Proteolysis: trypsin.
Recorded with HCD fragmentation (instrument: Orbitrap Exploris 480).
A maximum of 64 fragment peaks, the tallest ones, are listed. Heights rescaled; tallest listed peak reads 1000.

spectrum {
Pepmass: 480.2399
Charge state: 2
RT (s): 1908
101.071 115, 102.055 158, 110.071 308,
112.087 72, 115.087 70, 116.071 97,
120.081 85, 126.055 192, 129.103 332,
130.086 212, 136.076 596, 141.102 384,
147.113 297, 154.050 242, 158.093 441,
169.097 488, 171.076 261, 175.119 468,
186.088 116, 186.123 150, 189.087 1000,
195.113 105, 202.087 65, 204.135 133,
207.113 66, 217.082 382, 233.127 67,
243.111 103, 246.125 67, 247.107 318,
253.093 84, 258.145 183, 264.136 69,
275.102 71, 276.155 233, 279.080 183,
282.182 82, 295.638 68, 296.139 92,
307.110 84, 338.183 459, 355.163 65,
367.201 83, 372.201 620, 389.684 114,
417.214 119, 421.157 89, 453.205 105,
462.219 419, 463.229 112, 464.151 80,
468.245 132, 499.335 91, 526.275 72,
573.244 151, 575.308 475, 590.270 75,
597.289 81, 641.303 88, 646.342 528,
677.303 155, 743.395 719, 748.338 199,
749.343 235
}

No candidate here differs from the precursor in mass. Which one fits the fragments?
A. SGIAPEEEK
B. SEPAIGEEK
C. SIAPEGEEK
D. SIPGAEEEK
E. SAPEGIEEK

SEPAIGEEK, labeled B.

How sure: 0.99
Peak annotations:
- a2, 189.087
- y7, 743.395
- y7^2, 372.201
- y6, 646.342
- y5, 575.308
- y4, 462.219
- b2, 217.082
- y1-18, 129.103
- y1, 147.113
- y2, 276.155
- y1-17, 130.086
- y2-18, 258.145
- imm E, 102.055
- int PAIGE, 468.245
- int PAI, 282.182
- int PAIGEE, 597.289